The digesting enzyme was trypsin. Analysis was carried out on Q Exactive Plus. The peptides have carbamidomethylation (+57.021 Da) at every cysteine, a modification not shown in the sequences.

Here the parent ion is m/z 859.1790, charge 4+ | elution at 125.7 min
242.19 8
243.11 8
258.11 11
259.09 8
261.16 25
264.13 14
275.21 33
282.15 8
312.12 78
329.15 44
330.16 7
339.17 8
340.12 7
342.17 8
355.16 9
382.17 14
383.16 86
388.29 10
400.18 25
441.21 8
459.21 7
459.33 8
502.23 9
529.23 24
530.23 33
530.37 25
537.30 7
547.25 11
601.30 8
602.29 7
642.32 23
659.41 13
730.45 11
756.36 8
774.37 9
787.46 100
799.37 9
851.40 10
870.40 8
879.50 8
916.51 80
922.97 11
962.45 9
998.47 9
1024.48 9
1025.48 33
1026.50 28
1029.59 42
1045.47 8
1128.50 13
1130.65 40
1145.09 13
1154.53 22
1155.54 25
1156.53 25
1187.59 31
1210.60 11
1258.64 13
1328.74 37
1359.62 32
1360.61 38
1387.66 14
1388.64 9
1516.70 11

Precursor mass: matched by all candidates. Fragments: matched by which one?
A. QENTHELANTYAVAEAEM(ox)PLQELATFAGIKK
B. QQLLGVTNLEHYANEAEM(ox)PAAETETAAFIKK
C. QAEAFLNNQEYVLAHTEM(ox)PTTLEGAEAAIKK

C (QAEAFLNNQEYVLAHTEM(ox)PTTLEGAEAAIKK).

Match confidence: secure, 99%
Peak identities:
242.19  internal IK
243.11  internal NQ
258.11  internal QE
275.21  y_2
312.12  b_3-NH3
329.15  b_3
342.17  internal LNN
382.17  b_4-H2O
383.16  b_4-NH3
388.29  y_3
400.18  b_4
459.33  y_4
529.23  b_5-H2O
530.23  b_5-NH3
530.37  y_5
547.25  b_5
642.32  b_6-H2O
659.41  y_6
730.45  y_7
756.36  b_7-H2O
774.37  b_7
787.46  y_8
870.40  b_8-H2O
916.51  y_9
998.47  b_9-H2O
1029.59  y_10
1128.50  b_10-NH3
1130.65  y_11
1145.09  y_21++
1328.74  y_13